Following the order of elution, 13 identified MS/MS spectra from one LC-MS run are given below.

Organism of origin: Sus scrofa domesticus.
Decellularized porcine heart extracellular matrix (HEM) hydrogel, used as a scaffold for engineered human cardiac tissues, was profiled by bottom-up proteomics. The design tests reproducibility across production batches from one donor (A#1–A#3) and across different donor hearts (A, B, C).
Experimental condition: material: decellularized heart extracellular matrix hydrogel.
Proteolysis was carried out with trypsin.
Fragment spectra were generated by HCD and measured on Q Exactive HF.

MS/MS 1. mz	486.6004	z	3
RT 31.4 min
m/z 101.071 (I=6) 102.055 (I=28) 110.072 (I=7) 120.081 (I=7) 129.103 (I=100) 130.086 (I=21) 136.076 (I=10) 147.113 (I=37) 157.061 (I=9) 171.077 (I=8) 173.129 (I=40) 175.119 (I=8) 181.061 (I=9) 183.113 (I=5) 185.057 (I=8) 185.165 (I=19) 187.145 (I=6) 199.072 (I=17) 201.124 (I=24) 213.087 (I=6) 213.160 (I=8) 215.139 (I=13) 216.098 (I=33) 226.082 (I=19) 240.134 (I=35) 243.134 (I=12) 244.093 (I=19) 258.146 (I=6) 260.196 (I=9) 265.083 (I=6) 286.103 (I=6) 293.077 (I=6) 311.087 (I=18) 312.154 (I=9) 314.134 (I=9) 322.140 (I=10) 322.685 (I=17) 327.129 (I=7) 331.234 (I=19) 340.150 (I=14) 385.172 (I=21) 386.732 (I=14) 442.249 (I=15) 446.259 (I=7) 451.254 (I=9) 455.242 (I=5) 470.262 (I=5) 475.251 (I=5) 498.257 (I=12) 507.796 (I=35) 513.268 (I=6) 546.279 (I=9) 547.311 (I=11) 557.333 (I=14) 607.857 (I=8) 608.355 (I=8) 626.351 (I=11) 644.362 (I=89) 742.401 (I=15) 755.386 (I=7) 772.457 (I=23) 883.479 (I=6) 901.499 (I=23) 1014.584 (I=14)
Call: NETVIEKPTDALK
Confidence: 0.99
Also possible: none found
Formula: C63H108N16O23
Backbone bonds with an ion: 11 of 12
Matched peaks:
102.055 immonium E
129.103 y1-18
130.086 y1-17
147.113 y1
173.129 internal-TV-28
183.113 internal-TV-18
185.165 internal-VI-28
201.124 internal-TV
213.160 internal-VI
215.139 internal-IE-28
216.098 a2
226.082 b2-18
240.134 internal-EK-18
243.134 internal-IE
244.093 b2
258.146 internal-EK
260.196 y2
314.134 internal-PTD
322.685 y6(2+)
327.129 b3-18
331.234 y3
385.172 internal-PTDA
386.732 y7(2+)
442.249 y8-18(2+)
446.259 y4
451.254 y8(2+)
498.257 b9-17(2+)
507.796 y9(2+)
547.311 y5
557.333 y10(2+)
607.857 y11(2+)
608.355 y11(2+) isotope
626.351 y6-18
644.362 y6
772.457 y7
901.499 y8
1014.584 y9

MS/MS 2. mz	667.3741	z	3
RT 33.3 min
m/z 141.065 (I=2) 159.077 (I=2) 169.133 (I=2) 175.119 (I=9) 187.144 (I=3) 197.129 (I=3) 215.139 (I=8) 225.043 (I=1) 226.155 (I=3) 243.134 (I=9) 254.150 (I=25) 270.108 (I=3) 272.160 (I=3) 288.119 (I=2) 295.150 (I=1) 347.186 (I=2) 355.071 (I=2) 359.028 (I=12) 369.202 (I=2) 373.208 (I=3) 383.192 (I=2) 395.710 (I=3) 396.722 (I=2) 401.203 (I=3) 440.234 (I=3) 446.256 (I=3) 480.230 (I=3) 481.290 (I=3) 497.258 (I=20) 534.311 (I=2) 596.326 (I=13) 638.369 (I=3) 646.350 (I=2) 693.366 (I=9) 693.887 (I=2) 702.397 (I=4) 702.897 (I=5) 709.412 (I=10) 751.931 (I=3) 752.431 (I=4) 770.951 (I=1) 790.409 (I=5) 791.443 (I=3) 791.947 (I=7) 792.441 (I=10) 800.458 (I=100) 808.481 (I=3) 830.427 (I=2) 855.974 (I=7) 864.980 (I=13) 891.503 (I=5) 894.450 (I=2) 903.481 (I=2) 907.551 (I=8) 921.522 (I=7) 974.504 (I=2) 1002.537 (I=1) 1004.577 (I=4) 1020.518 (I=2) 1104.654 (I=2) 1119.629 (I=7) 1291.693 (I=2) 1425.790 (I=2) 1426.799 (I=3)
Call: GTLEPVQRPDVVLVGAGHR
Confidence: 0.99
Also possible: none found
Formula: C87H146N28O26
Backbone bonds with an ion: 15 of 18
Matched peaks:
141.065 b2-18
159.077 b2
169.133 internal-PV-28
175.119 y1
187.144 internal-TL-28
197.129 internal-PV
215.139 internal-TL
243.134 internal-LE
254.150 b3-18
272.160 b3
295.150 y2-17
369.202 y3
373.208 a4
383.192 b4-18
401.203 b4
440.234 y4
480.230 y5-17
481.290 internal-PVQR
497.258 y5
596.326 y6
638.369 y12(2+)
646.350 b12(2+)
693.366 internal-PVQRPD
693.887 b13-18(2+)
702.397 y13(2+)
702.897 b13(2+)
709.412 y7
751.931 y14(2+)
752.431 b14(2+)
791.947 y15-17(2+)
800.458 y15(2+)
808.481 y8
855.974 y16-18(2+)
864.980 y16(2+)
907.551 y9
921.522 y17(2+)
1119.629 y11
1291.693 b12

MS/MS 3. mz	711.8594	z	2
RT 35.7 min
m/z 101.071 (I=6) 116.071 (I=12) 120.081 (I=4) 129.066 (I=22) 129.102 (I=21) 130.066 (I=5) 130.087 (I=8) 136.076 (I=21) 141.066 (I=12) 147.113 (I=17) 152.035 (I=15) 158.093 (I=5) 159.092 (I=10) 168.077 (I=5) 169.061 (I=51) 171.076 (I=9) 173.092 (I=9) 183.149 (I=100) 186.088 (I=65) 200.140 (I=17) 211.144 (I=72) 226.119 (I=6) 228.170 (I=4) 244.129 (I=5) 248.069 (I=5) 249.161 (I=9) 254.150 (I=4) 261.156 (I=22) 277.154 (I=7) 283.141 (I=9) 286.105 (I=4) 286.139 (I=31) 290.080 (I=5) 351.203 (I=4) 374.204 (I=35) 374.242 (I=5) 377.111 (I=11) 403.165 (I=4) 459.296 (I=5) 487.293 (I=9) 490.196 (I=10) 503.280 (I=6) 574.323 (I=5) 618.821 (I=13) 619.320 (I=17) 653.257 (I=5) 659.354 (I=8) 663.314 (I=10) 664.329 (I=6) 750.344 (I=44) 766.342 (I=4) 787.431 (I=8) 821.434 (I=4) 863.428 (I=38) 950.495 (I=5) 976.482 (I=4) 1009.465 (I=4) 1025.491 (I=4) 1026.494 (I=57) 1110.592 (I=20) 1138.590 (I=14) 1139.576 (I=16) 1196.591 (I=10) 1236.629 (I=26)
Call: GQPLYLSC(+57.02)ELNK picked at isotope +1
Confidence: 0.90
Also possible: none found
Formula: C62H100N16O20S
Backbone bonds with an ion: 10 of 11
Matched peaks:
101.071 immonium Q
129.102 y1-18
130.087 y1-17
136.076 immonium Y
147.113 y1
158.093 a2
168.077 b2-18
169.061 b2-17
183.149 internal-PL-28
186.088 b2
211.144 internal-PL
226.119 internal-QP
244.129 y2-17
248.069 internal-SC(+57.02)
249.161 internal-LY-28
261.156 y2
277.154 internal-LY
283.141 b3
290.080 internal-C(+57.02)E
374.204 internal-PLY
374.242 y3
377.111 internal-SC(+57.02)E
403.165 internal-C(+57.02)EL
487.293 internal-PLYL
490.196 internal-LSC(+57.02)E
503.280 y4
574.323 internal-PLYLS
618.821 y10(2+)
619.320 y10(2+) isotope
663.314 y5
750.344 y6
863.428 y7
1009.465 y8-17
1026.494 y8
1139.576 y9
1236.629 y10

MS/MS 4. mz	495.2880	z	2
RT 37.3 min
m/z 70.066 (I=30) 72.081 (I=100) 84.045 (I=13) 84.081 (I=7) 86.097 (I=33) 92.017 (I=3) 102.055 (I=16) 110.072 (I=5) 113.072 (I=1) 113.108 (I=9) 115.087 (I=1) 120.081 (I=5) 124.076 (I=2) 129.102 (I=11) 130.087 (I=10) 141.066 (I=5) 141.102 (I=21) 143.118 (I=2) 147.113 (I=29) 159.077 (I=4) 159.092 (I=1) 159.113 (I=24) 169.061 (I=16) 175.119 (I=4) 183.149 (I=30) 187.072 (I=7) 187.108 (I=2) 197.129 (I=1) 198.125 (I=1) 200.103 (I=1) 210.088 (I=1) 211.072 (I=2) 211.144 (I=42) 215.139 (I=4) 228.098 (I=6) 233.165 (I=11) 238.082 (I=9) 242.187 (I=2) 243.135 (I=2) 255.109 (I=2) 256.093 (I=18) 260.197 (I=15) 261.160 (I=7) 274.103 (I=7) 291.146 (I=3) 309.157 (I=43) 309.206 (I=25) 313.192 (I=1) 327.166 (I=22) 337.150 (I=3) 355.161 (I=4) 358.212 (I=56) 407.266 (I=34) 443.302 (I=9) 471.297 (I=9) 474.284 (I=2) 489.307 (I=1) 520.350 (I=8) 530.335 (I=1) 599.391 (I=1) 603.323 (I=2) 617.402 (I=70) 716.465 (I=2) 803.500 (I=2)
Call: EGSVPIFIK
Confidence: 0.99
Also possible: none found
Formula: C47H76N10O13
Backbone bonds with an ion: 7 of 8
Matched peaks:
70.066 immonium P
72.081 immonium V
84.045 immonium E-18
84.081 immonium K-17
86.097 immonium L/I
102.055 a1
120.081 immonium F
129.102 y1-18
130.087 y1-17
147.113 y1
159.077 a2
159.113 internal-SV-28
169.061 b2-18
183.149 internal-PI-28
187.072 b2
187.108 internal-SV
197.129 internal-VP
211.144 internal-PI
233.165 internal-IF-28
242.187 y2-18
256.093 b3-18
260.197 y2
261.160 internal-IF
274.103 b3
309.206 y5(2+)
355.161 b4-18
358.212 internal-PIF
407.266 y3
471.297 internal-PIFI
520.350 y4
617.402 y5
716.465 y6
803.500 y7

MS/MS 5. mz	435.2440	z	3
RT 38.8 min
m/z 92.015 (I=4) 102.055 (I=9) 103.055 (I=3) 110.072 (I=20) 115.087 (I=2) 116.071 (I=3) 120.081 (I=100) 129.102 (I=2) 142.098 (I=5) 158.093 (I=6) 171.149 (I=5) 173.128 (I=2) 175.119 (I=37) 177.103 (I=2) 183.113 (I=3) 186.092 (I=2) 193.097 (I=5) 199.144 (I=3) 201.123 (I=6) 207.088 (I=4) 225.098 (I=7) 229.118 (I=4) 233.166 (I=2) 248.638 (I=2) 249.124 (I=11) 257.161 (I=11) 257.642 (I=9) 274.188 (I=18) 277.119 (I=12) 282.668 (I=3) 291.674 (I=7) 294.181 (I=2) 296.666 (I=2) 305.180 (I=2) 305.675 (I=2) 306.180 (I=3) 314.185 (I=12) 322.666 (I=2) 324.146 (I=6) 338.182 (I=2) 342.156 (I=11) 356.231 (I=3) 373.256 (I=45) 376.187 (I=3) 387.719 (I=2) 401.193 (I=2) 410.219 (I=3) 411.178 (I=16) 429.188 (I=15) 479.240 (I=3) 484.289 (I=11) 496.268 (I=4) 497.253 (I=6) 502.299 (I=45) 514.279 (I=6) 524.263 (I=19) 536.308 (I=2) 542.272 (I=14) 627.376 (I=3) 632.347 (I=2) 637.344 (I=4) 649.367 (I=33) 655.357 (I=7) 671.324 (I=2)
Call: GFHSLIFEVVR
Confidence: 0.99
Also possible: none found
Formula: C62H94N16O15
Backbone bonds with an ion: 8 of 10
Matched peaks:
102.055 immonium E
110.072 immonium H
120.081 immonium F
158.093 y1-17
171.149 internal-VV-28
173.128 internal-SL-28
175.119 y1
177.103 a2
183.113 internal-SL-18
199.144 internal-VV
201.123 internal-SL
207.088 internal-HS-18
225.098 internal-HS
229.118 internal-EV
249.124 internal-FE-28
257.161 y2-17
274.188 y2
277.119 internal-FE
324.146 b3-18
338.182 internal-HSL
342.156 b3
356.231 y3-17
373.256 y3
376.187 internal-FEV
401.193 a4
411.178 b4-18
429.188 b4
484.289 y4-18
502.299 y4
514.279 a5
524.263 b5-18
542.272 b5
632.347 y5-17
637.344 b6-18
649.367 y5
655.357 b6

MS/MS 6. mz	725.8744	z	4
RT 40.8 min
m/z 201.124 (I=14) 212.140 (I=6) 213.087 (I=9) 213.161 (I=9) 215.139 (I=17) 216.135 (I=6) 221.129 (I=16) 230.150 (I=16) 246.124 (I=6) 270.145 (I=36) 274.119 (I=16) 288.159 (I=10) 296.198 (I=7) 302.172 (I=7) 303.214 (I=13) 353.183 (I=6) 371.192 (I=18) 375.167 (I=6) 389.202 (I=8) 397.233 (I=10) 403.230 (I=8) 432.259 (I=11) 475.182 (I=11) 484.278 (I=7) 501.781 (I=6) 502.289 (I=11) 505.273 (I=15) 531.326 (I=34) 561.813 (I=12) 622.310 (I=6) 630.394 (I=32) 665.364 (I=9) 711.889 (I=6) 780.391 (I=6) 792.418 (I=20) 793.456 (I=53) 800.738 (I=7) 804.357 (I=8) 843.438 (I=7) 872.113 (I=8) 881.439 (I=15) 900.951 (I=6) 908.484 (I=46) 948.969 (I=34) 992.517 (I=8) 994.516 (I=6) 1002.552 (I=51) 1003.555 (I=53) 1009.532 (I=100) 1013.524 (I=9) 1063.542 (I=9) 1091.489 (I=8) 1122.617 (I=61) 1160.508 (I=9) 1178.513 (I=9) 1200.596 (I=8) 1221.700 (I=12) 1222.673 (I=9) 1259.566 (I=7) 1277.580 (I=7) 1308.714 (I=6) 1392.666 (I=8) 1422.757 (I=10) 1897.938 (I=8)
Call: TSVTLSWTKPDFDGGSVITDYVVERK
Confidence: 0.99
Also possible: none found
Formula: C130H202N32O43
Backbone bonds with an ion: 16 of 25
Matched peaks:
201.124 internal-VT
212.140 internal-TK-18
213.087 internal-PD
213.161 internal-VI
215.139 internal-TL
230.150 internal-TK
246.124 internal-SW-28
270.145 b3-18
274.119 internal-SW
288.159 b3
302.172 internal-TLS
303.214 y2
371.192 b4-18
375.167 internal-SWT
389.202 b4
397.233 y6(2+)
432.259 y3
475.182 internal-PDFD
484.278 b5-18
502.289 b5
505.273 y8(2+)
531.326 y4
561.813 y9(2+)
630.394 y5
711.889 y13(2+)
793.456 y6
908.484 y7
948.969 y17(2+)
992.517 y8-17
1009.532 y8
1063.542 y19(2+)
1122.617 y9
1221.700 y10
1308.714 y11
1422.757 y13

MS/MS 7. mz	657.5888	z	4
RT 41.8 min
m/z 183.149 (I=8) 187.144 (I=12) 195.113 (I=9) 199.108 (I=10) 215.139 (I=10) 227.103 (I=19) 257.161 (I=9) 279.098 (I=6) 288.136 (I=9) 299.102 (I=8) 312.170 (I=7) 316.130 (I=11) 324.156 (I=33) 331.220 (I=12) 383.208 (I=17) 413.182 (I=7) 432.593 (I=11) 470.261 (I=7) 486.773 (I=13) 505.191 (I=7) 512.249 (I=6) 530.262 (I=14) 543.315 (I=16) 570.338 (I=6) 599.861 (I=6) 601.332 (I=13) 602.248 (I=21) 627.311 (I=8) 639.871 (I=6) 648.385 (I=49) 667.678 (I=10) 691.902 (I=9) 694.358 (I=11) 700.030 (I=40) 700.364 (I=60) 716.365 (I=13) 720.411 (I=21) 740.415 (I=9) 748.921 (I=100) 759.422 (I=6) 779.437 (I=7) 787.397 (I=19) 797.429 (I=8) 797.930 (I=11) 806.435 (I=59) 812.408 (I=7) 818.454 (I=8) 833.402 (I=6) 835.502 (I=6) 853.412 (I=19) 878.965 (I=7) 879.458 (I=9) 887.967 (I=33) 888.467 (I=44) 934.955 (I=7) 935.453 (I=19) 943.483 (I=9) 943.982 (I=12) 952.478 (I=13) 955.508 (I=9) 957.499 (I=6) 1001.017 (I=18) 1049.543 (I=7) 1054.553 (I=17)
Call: LTWEPPEYDGGSPILHYVLERR
Confidence: 0.99
Also possible: none found
Formula: C121H179N31O35
Backbone bonds with an ion: 13 of 21
Matched peaks:
187.144 a2
195.113 internal-PP
199.108 internal-EP-28
215.139 b2
227.103 internal-EP
279.098 internal-YD
288.136 internal-TW
316.130 internal-WE
324.156 internal-EPP
331.220 y2
383.208 b3-18
413.182 internal-WEP
432.593 y10(3+)
486.773 y7(2+)
505.191 internal-PEYD
512.249 b4-18
530.262 b4
543.315 y8(2+)
599.861 y9(2+)
602.248 internal-PPEYD
627.311 b5
639.871 y10-17(2+)
648.385 y10(2+)
667.678 y17(3+)
691.902 y11(2+)
700.030 y18(3+)
700.364 y18(3+) isotope
720.411 y12(2+)
740.415 y13-17(2+)
748.921 y13(2+)
797.429 y14-18(2+)
797.930 y14-17(2+)
806.435 y14(2+)
818.454 y6-17
853.412 b7
878.965 y15-18(2+)
879.458 y15-17(2+)
887.967 y15(2+)
888.467 y15(2+) isotope
943.483 y16-18(2+)
943.982 y16-17(2+)
955.508 y7-17
1001.017 y17(2+)
1049.543 y18(2+)

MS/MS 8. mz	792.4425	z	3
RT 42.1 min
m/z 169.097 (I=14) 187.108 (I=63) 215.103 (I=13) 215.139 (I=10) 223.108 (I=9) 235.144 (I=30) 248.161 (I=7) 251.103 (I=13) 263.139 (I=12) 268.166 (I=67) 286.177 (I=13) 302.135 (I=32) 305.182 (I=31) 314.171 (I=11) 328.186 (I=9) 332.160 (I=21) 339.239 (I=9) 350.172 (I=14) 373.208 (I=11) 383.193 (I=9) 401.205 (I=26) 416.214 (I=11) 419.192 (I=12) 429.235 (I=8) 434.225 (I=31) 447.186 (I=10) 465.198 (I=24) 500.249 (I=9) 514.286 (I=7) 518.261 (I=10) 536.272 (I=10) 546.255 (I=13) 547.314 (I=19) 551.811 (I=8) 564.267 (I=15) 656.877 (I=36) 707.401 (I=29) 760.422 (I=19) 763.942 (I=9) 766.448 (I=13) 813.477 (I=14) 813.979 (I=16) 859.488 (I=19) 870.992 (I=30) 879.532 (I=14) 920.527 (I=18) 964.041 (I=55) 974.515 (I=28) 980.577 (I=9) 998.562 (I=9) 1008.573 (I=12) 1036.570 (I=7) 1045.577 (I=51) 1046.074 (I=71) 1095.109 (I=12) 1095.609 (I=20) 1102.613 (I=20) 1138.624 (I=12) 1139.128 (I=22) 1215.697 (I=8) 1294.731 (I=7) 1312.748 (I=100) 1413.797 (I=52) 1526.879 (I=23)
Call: VSVYSVDVITPLKDVNVIEGTK
Confidence: 0.99
Also possible: none found
Formula: C107H179N25O35
Backbone bonds with an ion: 19 of 21
Matched peaks:
169.097 b2-18
187.108 b2
215.103 internal-VD
215.139 internal-IT
223.108 internal-YS-28
235.144 internal-VY-28
248.161 y2
251.103 internal-YS
263.139 internal-VY
268.166 b3-18
286.177 b3
302.135 internal-SVD
305.182 y3
314.171 internal-VDV
328.186 internal-DVI
332.160 internal-SVY-18
339.239 internal-PLK
350.172 internal-SVY
401.205 internal-SVDV
416.214 y4-18
429.235 internal-DVIT
434.225 y4
465.198 internal-YSVD
518.261 b5-18
536.272 b5
547.314 y5
551.811 y10(2+)
656.877 y12(2+)
707.401 y13(2+)
760.422 y7
763.942 y14(2+)
813.477 y15(2+)
813.979 y15(2+) isotope
859.488 y8
870.992 y16(2+)
920.527 y17(2+)
964.041 y18(2+)
974.515 y9
1036.570 y19-18(2+)
1045.577 y19(2+)
1046.074 y19(2+) isotope
1095.109 y20(2+)
1095.609 y20(2+) isotope
1102.613 y10
1138.624 y21(2+)
1139.128 y21(2+) isotope
1215.697 y11
1294.731 y12-18
1312.748 y12
1413.797 y13
1526.879 y14

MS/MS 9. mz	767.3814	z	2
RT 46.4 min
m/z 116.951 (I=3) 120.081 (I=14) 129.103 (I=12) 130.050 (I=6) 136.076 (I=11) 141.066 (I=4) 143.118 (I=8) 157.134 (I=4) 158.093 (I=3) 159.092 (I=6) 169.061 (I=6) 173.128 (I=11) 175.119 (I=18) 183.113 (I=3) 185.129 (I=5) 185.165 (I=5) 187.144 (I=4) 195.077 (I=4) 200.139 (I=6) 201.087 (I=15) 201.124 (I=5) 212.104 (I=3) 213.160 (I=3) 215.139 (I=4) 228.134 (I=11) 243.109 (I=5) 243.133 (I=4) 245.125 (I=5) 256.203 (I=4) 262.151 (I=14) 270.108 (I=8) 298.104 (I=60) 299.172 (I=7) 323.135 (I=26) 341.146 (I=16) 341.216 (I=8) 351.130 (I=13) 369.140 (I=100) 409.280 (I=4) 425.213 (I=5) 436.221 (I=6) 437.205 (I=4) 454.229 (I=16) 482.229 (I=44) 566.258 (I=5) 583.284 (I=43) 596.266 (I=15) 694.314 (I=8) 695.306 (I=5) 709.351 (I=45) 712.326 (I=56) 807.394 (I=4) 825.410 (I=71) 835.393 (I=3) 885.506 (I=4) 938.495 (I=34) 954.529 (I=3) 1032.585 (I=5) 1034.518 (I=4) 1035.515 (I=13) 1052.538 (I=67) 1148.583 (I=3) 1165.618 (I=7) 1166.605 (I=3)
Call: (-17.03)-QGEALNLLETGYSR
Confidence: 0.99
Also possible: none found
Formula: C66H104N18O24
Backbone bonds with an ion: 11 of 13
Protein's organism: Sus scrofa
Matched peaks:
136.076 immonium Y
141.066 a2
157.134 internal-AL-28
158.093 y1-17
169.061 b2
175.119 y1
185.129 internal-AL
200.139 internal-LN-28
201.087 internal-EA
215.139 internal-LE-28
228.134 internal-LN
243.133 internal-LE
245.125 y2-17
262.151 y2
270.108 a3
298.104 b3
299.172 internal-ALN
341.146 a4
341.216 internal-LNL
351.130 b4-18
369.140 b4
425.213 y3
454.229 a5
482.229 b5
566.258 y5-17
583.284 y5
596.266 b6
694.314 y6-18
695.306 y6-17
709.351 b7
712.326 y6
807.394 y7-18
825.410 y7
938.495 y8
1034.518 b10-18
1165.618 y10

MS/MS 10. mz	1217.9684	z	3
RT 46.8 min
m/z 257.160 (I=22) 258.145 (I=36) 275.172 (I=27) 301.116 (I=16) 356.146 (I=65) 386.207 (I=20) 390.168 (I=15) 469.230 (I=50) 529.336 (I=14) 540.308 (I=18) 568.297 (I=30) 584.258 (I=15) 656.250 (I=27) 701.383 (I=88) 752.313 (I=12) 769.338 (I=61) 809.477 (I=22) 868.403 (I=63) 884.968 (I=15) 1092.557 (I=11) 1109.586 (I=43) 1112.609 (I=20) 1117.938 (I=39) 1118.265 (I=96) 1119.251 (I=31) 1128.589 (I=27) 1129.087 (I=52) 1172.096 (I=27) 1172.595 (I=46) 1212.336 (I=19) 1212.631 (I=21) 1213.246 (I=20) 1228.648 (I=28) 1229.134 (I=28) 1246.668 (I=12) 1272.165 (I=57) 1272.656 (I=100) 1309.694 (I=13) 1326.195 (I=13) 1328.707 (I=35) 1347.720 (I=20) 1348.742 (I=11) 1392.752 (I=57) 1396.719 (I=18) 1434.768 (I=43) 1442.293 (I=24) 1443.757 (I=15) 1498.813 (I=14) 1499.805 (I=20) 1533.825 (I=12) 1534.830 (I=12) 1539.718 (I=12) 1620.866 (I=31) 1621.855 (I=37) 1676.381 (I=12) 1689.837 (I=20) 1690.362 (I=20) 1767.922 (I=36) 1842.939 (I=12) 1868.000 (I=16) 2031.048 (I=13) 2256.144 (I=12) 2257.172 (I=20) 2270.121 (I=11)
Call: NADPEELVKISLSPEYVFSVSTFRELPSLEQK
Confidence: 0.99
Also possible: none found
Formula: C165H259N39O54
Backbone bonds with an ion: 17 of 31
Matched peaks:
257.160 y2-18
258.145 y2-17
275.172 y2
301.116 b3
356.146 internal-PEE
386.207 y3-18
390.168 internal-PEY
469.230 internal-PEEL
568.297 internal-PEELV
656.250 b6
701.383 y6
752.313 b7-17
769.338 b7
868.403 b8
1092.557 b10-17
1109.586 b10
1128.589 y19(2+)
1129.087 y19(2+) isotope
1172.096 y20(2+)
1172.595 y20(2+) isotope
1228.648 y21(2+)
1246.668 y10
1272.165 y22(2+)
1272.656 y22(2+) isotope
1309.694 b12
1328.707 y23(2+)
1347.720 y11
1392.752 y24(2+)
1396.719 b13
1434.768 y12
1442.293 y25(2+)
1498.813 y26(2+)
1533.825 y13
1534.830 y13 isotope
1620.866 y14
1676.381 y29(2+)
1767.922 y15
2256.144 y19

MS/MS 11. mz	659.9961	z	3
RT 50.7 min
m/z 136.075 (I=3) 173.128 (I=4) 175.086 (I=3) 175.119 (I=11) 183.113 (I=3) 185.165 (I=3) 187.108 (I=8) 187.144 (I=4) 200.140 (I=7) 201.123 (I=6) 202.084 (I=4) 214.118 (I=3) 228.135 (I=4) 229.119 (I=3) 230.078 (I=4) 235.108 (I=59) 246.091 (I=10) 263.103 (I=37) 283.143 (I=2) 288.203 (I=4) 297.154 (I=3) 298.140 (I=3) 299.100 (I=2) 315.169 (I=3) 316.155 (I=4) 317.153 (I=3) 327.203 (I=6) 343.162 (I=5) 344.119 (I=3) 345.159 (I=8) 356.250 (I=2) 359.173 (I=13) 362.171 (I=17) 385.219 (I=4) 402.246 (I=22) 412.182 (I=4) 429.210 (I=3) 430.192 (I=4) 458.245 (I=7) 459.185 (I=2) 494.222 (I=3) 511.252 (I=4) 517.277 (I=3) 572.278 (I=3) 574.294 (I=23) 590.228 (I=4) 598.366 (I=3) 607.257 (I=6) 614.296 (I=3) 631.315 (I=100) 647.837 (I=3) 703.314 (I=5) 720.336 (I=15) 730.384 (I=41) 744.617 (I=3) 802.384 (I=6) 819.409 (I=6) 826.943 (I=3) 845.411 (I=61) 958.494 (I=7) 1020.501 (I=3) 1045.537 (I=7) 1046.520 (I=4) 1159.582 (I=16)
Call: DFVMNLVNSLDVGGDNIR
Confidence: 0.99
Also possible: none found
Formula: C84H136N24O29S
Backbone bonds with an ion: 15 of 17
Matched peaks:
173.128 internal-SL-28
175.119 y1
183.113 internal-SL-18
200.140 internal-NL-28
201.123 internal-SL
202.084 internal-NS
214.118 internal-VN
228.135 internal-NL
229.119 internal-LD
230.078 internal-DN
235.108 a2
246.091 internal-MN
263.103 b2
288.203 y2
297.154 internal-NSL-18
315.169 internal-NSL
327.203 internal-NLV
343.162 internal-DNI
344.119 internal-GGDN
345.159 internal-VMN
359.173 internal-MNL
362.171 b3
385.219 y3-17
402.246 y3
430.192 internal-NSLD
458.245 internal-VMNL
517.277 y4
574.294 y5
590.228 b5-17
607.257 b5
614.296 y6-17
631.315 y6
703.314 b6-17
720.336 b6
730.384 y7
802.384 b7-17
819.409 b7
845.411 y8
958.494 y9
1045.537 y10

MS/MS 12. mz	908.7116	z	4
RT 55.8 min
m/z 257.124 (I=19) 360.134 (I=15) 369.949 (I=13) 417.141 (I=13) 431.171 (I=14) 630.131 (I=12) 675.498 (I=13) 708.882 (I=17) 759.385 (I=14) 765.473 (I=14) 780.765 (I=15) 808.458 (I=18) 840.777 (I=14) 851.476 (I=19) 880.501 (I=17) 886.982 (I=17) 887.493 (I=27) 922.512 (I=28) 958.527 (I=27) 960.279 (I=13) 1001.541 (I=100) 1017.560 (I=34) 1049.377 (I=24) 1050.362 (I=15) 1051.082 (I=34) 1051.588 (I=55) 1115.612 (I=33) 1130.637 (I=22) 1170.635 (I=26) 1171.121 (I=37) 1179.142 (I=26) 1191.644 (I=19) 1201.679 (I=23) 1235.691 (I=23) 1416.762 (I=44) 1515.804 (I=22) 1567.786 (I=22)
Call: AC(+57.02)QAATDDSELLQQVSAAASVVSQALHDLLQHVR
Confidence: 0.90
Also possible: none found
Formula: C152H251N47O54S
Backbone bonds with an ion: 16 of 33
Matched peaks:
257.124 internal-QQ
360.134 b3
431.171 b4
708.882 y12(2+)
765.473 y6
851.476 y15(2+)
880.501 y7
886.982 y16(2+)
922.512 y17(2+)
1001.541 y19(2+)
1017.560 y8
1049.377 b10
1051.082 y20(2+)
1051.588 y20(2+) isotope
1130.637 y9
1170.635 y22-17(2+)
1179.142 y22(2+)
1201.679 y10
1235.691 y23(2+)
1416.762 y12

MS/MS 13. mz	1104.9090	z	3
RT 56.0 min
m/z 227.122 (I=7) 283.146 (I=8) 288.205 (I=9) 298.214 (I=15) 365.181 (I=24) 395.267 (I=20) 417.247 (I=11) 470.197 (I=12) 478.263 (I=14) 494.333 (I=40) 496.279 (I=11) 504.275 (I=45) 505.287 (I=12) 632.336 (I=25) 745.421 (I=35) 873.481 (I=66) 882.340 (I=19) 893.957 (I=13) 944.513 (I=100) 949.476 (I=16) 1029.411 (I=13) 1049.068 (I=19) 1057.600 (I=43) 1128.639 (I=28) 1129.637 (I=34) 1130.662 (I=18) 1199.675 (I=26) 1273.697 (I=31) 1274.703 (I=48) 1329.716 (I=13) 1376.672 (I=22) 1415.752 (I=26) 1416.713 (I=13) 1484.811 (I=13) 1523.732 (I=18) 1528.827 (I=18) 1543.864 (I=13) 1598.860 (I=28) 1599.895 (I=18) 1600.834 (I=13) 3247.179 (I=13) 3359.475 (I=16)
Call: ALLPVPDQEGPEEFYVLSEAALAQLQSLER
Confidence: 0.90
Also possible: none found
Formula: C149H234N36O49
Backbone bonds with an ion: 14 of 29
Matched peaks:
298.214 b3
395.267 b4
417.247 y3
494.333 b5
504.275 y4
632.336 y5
745.421 y6
873.481 y7
944.513 y8
1057.600 y9
1128.639 y10
1129.637 y10 isotope
1199.675 y11
1415.752 y13
1528.827 y14